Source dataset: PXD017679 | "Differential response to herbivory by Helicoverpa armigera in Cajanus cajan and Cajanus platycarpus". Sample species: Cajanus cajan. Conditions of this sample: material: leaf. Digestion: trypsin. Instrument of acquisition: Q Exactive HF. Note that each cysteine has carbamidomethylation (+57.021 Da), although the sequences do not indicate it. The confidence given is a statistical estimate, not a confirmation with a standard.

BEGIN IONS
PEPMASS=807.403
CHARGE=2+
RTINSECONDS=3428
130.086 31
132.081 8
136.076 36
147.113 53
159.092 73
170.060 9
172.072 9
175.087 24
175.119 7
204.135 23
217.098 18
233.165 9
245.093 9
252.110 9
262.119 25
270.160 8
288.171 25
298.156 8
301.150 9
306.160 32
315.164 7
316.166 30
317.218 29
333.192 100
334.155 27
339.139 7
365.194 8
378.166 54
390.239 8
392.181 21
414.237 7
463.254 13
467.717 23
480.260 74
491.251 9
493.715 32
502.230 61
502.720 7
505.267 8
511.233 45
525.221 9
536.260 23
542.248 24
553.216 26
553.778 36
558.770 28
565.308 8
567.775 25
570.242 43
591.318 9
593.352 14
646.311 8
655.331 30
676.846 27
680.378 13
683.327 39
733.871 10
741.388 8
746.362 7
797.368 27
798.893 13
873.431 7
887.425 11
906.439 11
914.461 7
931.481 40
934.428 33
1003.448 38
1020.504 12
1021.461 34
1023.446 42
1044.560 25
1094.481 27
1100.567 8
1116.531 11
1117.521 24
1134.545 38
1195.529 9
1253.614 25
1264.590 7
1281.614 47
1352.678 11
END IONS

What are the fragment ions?
- 147.113: y1 +K
- 333.192: y2 +W
- 480.260: y3 +F
- 680.378: y5 +SI
- 931.481: y7 +NH
- 1044.560: y8 +I
- 591.318: y9(2+) +H
- 1352.678: y12 +GGG
- 676.846: y12(2+)
- 733.871: y13(2+) +N
- 262.119: b2 +FN
- 570.242: b6
- 683.327: b7 +I
- 797.368: b8 +N
- 934.428: b9 +H
- 467.717: b9(2+)
- 1021.461: b10 +S
- 511.233: b10(2+)
- 1134.545: b11 +I
- 567.775: b11(2+)
- 1281.614: b12 +F
- 130.086: y1-NH3
- 316.166: y2-NH3
- 914.461: y7-NH3
- 245.093: b2-NH3
- 553.216: b6-NH3
- 1003.448: b10-H2O
- 502.230: b10-H2O(2+)
- 502.720: b10-NH3(2+)
- 1116.531: b11-H2O
- 1117.521: b11-NH3
- 558.770: b11-H2O(2+)
- 1264.590: b12-NH3
- 542.248: a6
- 655.331: a7
- 906.439: a9
- 1253.614: a12
- 798.893: precursor-NH3(2+)
- 172.072: internal NG
- 252.110: internal NH
- 306.160: internal FW-CO
- 334.155: internal FW
- 339.139: internal NHS
- 365.194: internal HIN
- 159.092: immonium W

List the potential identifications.
FNGGGHINHSIFWK
P(correct): 0.99

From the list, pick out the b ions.
b2, b6, b7, b8, b9, b10, b11 and b12.

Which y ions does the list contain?
y1, y2, y3, y5, y7, y8, y9, y12 and y13.